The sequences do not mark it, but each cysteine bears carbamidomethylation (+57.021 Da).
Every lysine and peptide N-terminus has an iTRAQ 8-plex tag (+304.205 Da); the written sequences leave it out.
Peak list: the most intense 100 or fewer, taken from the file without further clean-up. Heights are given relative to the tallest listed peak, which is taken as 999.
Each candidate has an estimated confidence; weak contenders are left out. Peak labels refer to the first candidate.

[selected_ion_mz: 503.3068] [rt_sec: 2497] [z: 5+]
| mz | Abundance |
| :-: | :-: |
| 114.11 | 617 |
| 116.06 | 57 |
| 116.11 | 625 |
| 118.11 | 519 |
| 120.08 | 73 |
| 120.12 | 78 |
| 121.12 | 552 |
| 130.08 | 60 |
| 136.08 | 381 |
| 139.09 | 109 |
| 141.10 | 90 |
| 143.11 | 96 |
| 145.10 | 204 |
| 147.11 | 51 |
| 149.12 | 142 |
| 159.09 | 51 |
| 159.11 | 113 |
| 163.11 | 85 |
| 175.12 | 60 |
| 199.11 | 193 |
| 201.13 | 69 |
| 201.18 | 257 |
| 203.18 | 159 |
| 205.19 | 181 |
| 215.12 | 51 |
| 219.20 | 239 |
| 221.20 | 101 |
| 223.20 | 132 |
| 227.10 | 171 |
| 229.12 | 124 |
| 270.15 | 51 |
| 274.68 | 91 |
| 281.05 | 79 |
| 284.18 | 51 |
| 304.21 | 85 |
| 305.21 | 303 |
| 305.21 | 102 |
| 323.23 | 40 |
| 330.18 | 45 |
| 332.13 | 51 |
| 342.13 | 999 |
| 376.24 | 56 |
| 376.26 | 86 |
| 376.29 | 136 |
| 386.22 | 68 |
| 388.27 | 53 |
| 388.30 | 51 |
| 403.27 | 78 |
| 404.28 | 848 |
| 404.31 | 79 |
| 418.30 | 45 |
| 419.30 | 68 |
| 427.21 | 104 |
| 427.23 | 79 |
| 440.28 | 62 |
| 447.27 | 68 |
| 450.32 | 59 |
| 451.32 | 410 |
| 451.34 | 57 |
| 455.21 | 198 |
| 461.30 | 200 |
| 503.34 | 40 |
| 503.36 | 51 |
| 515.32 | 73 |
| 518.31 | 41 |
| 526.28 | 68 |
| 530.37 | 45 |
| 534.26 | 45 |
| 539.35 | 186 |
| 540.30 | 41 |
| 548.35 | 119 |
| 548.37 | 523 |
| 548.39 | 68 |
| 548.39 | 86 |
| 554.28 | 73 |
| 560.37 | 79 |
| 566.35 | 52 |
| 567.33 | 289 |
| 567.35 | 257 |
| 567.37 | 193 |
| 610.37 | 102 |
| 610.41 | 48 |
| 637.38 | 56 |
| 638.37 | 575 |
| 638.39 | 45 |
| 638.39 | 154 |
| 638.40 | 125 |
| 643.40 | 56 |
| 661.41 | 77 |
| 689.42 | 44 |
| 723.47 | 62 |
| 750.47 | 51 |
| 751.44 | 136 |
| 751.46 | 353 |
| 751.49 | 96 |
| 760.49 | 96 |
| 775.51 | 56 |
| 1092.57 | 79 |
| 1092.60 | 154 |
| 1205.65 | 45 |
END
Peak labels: y1 +K at 451.32 | y2 +P at 548.37 | b1 +V at 404.28 | b2 +Y at 567.35 | b3 +A at 638.39 | b4 +L at 751.46 | b7 +PED at 1092.60 | b8 +L at 1205.65 | a1 at 376.29 | a2 at 539.35 | a3 at 610.37 | a4 at 723.47 | internal PED at 342.13 | internal LPED at 455.21 | internal PEDLV at 554.28 | Imm-Y at 136.08 | whole tag at 305.21 | reporter ion at 114.11 | reporter ion at 116.11 | reporter ion at 118.11 | reporter ion at 120.12 | reporter ion at 121.12
Sequences that fit: {"VYALPEDLVEVKPK": "99%"}
Modified residues: only the fixed ones
Chemical formula: C96[13C]21H194N25[15N]3O31
Precursor mass error: -4.1 ppm
Intensity explained: 50%
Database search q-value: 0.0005
Protein: Plastin-3 (PLS3, A0ABI7VY50)
Residues: 609-622
Measured neutral mass: 2511.498 Da
Order not fixed by the main ion series: P5-D7, V9-K12

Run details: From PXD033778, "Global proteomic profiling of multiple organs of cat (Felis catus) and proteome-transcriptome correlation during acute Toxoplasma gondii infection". The sample material stems from Felis catus. Sample conditions: time: 7 days post-infection. The protease used was trypsin. Instrument = TripleTOF 5600.